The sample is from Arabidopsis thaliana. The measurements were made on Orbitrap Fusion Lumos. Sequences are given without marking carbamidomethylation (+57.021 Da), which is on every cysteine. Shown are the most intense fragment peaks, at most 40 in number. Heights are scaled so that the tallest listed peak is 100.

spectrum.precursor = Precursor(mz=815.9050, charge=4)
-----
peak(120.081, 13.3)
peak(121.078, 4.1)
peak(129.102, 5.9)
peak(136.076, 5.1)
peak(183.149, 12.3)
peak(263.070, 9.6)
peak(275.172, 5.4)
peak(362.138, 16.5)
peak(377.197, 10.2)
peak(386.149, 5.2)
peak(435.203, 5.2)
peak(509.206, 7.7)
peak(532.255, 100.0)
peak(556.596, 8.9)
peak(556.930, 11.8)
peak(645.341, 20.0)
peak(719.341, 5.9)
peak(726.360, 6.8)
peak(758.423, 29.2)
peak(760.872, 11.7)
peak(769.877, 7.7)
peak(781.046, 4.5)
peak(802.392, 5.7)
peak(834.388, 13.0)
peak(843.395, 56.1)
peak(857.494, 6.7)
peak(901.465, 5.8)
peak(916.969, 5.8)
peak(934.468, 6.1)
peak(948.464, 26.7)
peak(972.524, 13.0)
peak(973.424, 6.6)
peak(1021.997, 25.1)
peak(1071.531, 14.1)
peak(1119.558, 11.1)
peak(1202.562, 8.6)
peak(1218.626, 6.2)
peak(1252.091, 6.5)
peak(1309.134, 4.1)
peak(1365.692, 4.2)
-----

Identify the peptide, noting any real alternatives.
KSEQDTLVHLGNESM[Oxidation]PLFVM[Oxidation]DVIIPCQK, probability 0.99

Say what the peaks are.
120.081 [immonium F], 129.102 [y1-H2O], 263.070 [int M[Oxidation]D], 275.172 [y2], 362.138 [int VM[Oxidation]D], 386.149 [int PCQ], 435.203 [y3], 509.206 [int FVM[Oxidation]D], 532.255 [y4], 645.341 [y5], 719.341 [int PLFVM[Oxidation]D], 726.360 [b13²⁺], 758.423 [y6], 760.872 [b14-H2O²⁺], 769.877 [b14²⁺], 802.392 [b7], 834.388 [b15-H2O²⁺], 843.395 [b15²⁺], 857.494 [y7], 901.465 [b8], 948.464 [b17²⁺], 972.524 [y8], 1021.997 [b18²⁺], 1071.531 [b19²⁺], 1119.558 [y9], 1202.562 [b21²⁺], 1218.626 [y10], 1252.091 [b22²⁺], 1365.692 [y11]

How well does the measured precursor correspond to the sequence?
By calculation the m/z is 815.9055, which means an error of -0.6 ppm.

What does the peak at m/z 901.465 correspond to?
The signal at m/z 901.465 is annotated b8: the first 8 residues (KSEQDTLV), charge 1+.

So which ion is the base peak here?
m/z 532.255 is y4: the last 4 residues (PCQK), charge 1+.

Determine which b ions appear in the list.
b7, b8, b13, b14, b15, b17, b18, b19, b21 and b22.